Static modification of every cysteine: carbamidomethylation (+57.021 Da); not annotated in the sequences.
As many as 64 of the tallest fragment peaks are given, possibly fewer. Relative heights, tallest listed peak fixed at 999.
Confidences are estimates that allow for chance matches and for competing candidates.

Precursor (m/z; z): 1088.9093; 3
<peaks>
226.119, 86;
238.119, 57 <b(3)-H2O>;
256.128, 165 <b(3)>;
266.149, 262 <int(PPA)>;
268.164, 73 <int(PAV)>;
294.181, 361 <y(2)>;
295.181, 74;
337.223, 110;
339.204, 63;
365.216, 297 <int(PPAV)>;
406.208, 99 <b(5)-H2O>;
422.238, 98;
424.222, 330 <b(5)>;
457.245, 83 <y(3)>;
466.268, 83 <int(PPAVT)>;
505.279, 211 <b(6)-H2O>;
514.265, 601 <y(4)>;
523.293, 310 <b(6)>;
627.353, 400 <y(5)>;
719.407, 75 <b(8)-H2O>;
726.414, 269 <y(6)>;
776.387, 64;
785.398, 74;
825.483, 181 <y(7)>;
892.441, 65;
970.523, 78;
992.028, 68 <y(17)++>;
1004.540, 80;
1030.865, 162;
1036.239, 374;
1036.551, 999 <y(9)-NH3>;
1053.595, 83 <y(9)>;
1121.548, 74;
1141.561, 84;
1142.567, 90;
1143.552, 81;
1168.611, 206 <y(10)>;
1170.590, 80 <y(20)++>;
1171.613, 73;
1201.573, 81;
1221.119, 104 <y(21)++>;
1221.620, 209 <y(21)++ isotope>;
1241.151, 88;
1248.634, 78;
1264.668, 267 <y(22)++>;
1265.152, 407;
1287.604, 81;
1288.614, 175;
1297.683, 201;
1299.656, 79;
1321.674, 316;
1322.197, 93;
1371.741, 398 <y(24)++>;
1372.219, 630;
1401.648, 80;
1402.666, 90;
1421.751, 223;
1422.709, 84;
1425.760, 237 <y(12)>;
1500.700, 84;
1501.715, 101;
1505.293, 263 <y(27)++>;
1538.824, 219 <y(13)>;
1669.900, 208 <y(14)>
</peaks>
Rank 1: TGPPAVTLSTVEEANKMIEKDEVVVIGYFK, probability 99%
Mods: none
Matched intensity: 61%
Bond coverage: 18 of 29
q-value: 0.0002
Source protein: Protein disulfide-isomerase (DPMN_032325, A0A9D4M3R1)
Position in protein: 130-159
Protein's organism: Dreissena polymorpha
Order not fixed by the main ion series: T1-P3, P4-A5, T7-L8, V11-E13, A14-K16, E19-K20, E22-V23, F29-K30

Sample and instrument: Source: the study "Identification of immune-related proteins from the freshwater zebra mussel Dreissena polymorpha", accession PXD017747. Derived from Dreissena polymorpha. Cleavage enzyme: trypsin. Recorded on Q Exactive HF.